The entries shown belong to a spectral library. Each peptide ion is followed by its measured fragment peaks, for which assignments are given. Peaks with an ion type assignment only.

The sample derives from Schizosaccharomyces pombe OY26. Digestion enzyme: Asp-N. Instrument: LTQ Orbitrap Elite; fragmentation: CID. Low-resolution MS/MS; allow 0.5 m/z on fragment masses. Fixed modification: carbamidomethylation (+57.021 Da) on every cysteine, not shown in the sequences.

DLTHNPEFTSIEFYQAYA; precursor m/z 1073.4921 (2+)
* 581.3; 15 b5
* 615.5; 17 y5
* 807.5; 21 b7
* 891.4; 16 y7
* 947.4; 100 b16++
* 954.6; 67 b8
* 1007.1; 18 y17-H2O++
* 1037.4; 24 b9-H2O
* 1237.6; 39 b11-H2O
* 1238.6; 37 b11-H2O isotope
* 1255.6; 46 b11
* 1256.6; 34 b11 isotope
* 1384.6; 40 b12
* 1385.6; 34 b12 isotope
* 1531.7; 49 b13
* 1532.8; 29 b13 isotope
* 1694.8; 24 b14
Probability: 99%